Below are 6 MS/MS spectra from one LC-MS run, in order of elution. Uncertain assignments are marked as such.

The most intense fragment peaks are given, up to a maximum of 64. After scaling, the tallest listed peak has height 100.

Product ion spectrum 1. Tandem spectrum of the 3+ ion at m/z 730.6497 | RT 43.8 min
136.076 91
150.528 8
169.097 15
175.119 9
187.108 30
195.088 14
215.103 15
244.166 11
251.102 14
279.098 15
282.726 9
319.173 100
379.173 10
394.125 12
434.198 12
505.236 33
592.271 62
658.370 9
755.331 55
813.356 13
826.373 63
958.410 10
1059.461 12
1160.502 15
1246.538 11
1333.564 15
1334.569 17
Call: VDYDAPGHSSTTMAYSADGSR picked at isotope +2 [0.99]
PTMs: none
Matched intensity: 87%
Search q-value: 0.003
Peak identities: Imm-Y (136.076); AP internal (169.097); y_1 (175.119); a_2 (187.108); GH internal (195.088); b_2 (215.103); YS internal (251.102); DY internal (279.098); y_3 (319.173); PGHS internal (379.173); DYD internal (394.125); y_4 (434.198); y_5 (505.236); y_6 (592.271); y_7 (755.331); y_8 (826.373); y_12 (1246.538); y_13 (1333.564); y_13 M+1 (1334.569)

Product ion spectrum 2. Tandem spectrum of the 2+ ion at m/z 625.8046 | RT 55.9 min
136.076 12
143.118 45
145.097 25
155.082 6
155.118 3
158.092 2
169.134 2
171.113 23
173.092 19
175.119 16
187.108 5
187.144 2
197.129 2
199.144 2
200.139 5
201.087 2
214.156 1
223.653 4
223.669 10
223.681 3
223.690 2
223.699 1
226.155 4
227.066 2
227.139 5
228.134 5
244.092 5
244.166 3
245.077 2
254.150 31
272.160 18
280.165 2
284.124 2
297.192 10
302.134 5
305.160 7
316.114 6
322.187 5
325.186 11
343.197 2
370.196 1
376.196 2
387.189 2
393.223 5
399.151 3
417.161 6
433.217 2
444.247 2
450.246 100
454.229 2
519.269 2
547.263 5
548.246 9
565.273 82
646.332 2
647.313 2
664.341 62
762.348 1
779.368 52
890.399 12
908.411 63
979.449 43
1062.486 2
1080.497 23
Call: GLTAEDVN(deam)GAFR [0.99]
PTMs: deamidation on N8
Mass error: +0.6 ppm
Matched intensity: 88%
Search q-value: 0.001
Peak identities: a_2 (143.118); TA-CO internal (145.097); TA-H2O internal (155.082); y_1-NH3 (158.092); b_2 (171.113); TA internal (173.092); y_1 (175.119); AE internal (201.087); ED-H2O internal (227.066); N(deam)GA internal (244.092); a_3 (244.166); ED internal (245.077); b_3-H2O (254.150); b_3 (272.160); TAE-H2O internal (284.124); TAE internal (302.134); y_2-NH3 (305.160); AED internal (316.114); y_2 (322.187); b_4-H2O (325.186); b_4 (343.197); y_3-NH3 (376.196); y_3 (393.223); TAED internal (417.161); y_4-NH3 (433.217); y_4 (450.246); b_5-H2O (454.229); y_5-NH3 (548.246); y_5 (565.273); y_6-NH3 (647.313); y_6 (664.341); y_7-NH3 (762.348); y_7 (779.368); y_8-H2O (890.399); y_8 (908.411); y_9 (979.449); y_10-H2O (1062.486); y_10 (1080.497)

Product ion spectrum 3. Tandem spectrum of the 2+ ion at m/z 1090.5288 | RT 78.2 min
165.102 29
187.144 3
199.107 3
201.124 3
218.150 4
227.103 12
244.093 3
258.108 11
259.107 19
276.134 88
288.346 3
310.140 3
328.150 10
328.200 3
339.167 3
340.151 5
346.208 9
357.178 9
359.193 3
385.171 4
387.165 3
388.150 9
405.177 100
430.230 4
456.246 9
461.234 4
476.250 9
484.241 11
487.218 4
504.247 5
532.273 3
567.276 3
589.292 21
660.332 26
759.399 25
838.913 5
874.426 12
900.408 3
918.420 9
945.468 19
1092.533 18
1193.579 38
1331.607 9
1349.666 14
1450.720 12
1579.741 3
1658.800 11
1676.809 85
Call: no confident match

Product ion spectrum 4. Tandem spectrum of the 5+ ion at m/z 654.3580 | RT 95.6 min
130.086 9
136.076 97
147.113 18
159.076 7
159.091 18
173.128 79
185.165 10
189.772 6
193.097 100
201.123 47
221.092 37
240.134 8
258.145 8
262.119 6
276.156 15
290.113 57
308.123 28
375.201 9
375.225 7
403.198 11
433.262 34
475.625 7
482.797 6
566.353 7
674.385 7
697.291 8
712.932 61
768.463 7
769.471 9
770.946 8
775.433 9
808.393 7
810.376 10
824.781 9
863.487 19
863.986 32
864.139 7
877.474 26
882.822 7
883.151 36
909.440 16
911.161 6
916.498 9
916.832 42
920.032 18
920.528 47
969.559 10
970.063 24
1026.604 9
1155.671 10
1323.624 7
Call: GYSLVTGGTENHLVLWDLRPLGLTGNKVEK picked at isotope +1 [0.90]
PTMs: none
Matched intensity: 80%
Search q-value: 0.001
Peak identities: y_1-NH3 (130.086); Imm-Y (136.076); y_1 (147.113); TG internal (159.076); Imm-W (159.091); SL-CO internal (173.128); a_2 (193.097); SL internal (201.123); b_2 (221.092); y_2-H2O (258.145); y_2 (276.156); b_3-H2O (290.113); b_3 (308.123); y_3 (375.225); b_4-H2O (403.198); y_13 3+ (475.625); y_6 (674.385); y_13 2+ (712.932); y_7 (775.433); y_15 2+ (863.487); y_15 2+ M+1 (863.986); y_24 3+ (882.822); y_24 3+ M+1 (883.151); y_25 3+ (916.498); y_25 3+ M+1 (916.832); y_16 2+ (920.032); y_16 2+ M+1 (920.528); y_17 2+ (969.559); y_17 2+ M+1 (970.063); y_11 (1155.671)

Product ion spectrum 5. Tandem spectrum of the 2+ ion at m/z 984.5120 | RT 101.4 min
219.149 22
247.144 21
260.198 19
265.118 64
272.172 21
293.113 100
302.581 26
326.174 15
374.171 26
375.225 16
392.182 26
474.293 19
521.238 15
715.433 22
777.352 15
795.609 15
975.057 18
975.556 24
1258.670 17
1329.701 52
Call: EYVFVANSDNLGAIVDLK picked at isotope +1 [0.90]
PTMs: none
Matched intensity: 76%
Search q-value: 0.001
Peak identities: VF-CO internal (219.149); VF internal (247.144); y_2 (260.198); a_2 (265.118); b_2 (293.113); b_3-H2O (374.171); y_3 (375.225); b_3 (392.182); y_4 (474.293); b_4-H2O (521.238); y_7 (715.433); y_12 (1258.670); y_13 (1329.701)

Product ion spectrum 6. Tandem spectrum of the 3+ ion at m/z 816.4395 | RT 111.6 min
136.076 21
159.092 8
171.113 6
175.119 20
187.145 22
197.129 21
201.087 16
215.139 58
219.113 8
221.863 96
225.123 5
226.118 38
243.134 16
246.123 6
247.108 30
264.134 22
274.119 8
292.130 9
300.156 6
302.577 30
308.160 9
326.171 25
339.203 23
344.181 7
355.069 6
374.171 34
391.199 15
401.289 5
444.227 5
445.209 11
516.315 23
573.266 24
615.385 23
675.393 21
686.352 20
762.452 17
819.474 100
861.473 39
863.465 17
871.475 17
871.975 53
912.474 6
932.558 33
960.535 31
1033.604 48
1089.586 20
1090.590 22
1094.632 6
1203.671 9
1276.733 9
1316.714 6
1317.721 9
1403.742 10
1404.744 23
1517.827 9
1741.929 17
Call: QYVAEIPQLSNLEVWFQRPK picked at isotope +2 [0.90]
PTMs: none
Matched intensity: 39%
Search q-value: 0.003
Peak identities: Imm-Y (136.076); Imm-W (159.092); a_2 (264.134); b_2-H2O (274.119); b_2 (292.130); VAE internal (300.156); IPQ internal (339.203); b_3-NH3 (374.171); b_3 (391.199); b_4-H2O (444.227); b_4-NH3 (445.209); b_5-H2O (573.266); y_5 (675.393); b_6-H2O (686.352); y_6 (861.473); y_14 2+ (871.475); y_14 2+ M+1 (871.975); y_7 (960.535); y_8 (1089.586); y_8 M+1 (1090.590); y_10 (1316.714); y_10 M+1 (1317.721); y_11 (1403.742); y_11 M+1 (1404.744); y_14 (1741.929)

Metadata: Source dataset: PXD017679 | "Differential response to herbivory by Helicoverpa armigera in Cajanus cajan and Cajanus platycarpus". The analysed material came from Cajanus cajan. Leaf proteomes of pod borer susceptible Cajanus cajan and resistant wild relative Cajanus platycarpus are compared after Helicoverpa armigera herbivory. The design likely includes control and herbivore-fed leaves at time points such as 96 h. Conditions of this sample: material: leaf. Protein cleavage by trypsin. Measured on Q Exactive HF.